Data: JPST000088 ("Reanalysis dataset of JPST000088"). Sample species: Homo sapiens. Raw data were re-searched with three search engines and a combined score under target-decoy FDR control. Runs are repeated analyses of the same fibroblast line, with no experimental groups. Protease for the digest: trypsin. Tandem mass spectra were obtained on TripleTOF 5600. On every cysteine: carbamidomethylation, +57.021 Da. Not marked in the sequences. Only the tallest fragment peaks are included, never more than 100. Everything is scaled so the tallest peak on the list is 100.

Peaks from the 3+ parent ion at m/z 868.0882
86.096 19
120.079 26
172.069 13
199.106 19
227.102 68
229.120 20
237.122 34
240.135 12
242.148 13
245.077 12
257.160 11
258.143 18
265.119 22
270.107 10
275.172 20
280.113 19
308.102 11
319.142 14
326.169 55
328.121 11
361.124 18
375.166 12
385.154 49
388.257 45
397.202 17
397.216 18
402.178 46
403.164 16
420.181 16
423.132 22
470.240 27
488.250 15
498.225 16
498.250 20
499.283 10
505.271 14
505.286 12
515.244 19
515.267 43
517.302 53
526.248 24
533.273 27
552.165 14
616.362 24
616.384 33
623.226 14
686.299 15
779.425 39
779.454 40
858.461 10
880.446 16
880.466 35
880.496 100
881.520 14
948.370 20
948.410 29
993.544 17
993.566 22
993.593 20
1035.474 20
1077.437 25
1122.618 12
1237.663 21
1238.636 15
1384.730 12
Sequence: GNFTLPEVAECFDEITYVELQK, 0.99
Modifications: only the fixed ones
Precursor error: +4.6 ppm
Share of listed intensity explained: 41%
Backbone bonds with an ion: 12 of 21
From protein: Heterogeneous nuclear ribonucleoprotein U (HNRNPU, Q00839)
Location: 638-659
Protein's organism: Homo sapiens
Neutral mass: 2601.243 Da
Order not shown by the fragments: G1-N2, P6-D13, Q21-K22
Peak identities: y2 at 275.172 | y3 at 388.257 | y4 at 517.302 | y5 at 616.362 | y6 at 779.425 | y7 at 880.466 | y8 at 993.566 | y9 at 1122.618 | y17++ at 1035.474 | b2 at 172.069 | b3 at 319.142 | b4 at 420.181 | b5 at 533.273 | y2-H2O at 257.160 | y2-NH3 at 258.143 | y4-H2O at 499.283 | b4-H2O at 402.178 | b4-NH3 at 403.164 | b5-H2O at 515.267 | int. PEV at 326.169 | int. CFD at 423.132 | int. PEVAE at 526.248 | imm L/I at 86.096 | imm F at 120.079